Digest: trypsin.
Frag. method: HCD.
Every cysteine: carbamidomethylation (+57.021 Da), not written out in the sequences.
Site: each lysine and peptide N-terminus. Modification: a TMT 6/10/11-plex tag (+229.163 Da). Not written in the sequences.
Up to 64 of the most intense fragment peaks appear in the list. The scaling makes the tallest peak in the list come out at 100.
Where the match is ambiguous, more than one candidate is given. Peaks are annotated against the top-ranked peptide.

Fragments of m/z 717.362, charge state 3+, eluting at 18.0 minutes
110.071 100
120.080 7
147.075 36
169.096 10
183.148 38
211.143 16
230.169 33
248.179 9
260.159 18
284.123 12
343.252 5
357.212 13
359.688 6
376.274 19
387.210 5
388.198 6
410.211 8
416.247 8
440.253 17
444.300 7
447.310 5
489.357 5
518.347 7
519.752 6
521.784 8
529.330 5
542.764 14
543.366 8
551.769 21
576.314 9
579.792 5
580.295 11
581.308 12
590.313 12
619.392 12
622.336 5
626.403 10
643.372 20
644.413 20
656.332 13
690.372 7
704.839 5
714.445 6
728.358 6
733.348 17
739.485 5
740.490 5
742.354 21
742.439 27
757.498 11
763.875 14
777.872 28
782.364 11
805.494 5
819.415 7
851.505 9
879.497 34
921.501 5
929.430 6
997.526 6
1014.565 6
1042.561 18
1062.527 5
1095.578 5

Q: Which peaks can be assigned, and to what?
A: 110.071 imm H, 147.075 y1, 169.096 int AP, 183.148 int PL-CO, 211.143 int PL, 230.169 cleaved tag, 260.159 y2, 357.212 y3, 416.247 b1, 440.253 b5^2+, 521.784 b6^2+, 529.330 b2, 581.308 b7-H2O^2+, 590.313 b7^2+, 643.372 b3, 704.839 b9-H2O^2+, 714.445 a4, 733.348 b10-H2O^2+, 742.354 b10^2+, 742.439 b4, 777.872 b11^2+, 851.505 a5, 879.497 b5, 1014.565 a6, 1042.561 b6

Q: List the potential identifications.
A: WLNVHYHCSGAPAAPLQ [0.99]

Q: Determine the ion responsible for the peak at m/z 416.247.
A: Peak at m/z 416.247, assigned b1: the first residue (W), charge 1+.

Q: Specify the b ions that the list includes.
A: b1, b2, b3, b4, b5, b6, b7, b10 and b11.

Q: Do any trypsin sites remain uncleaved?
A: None.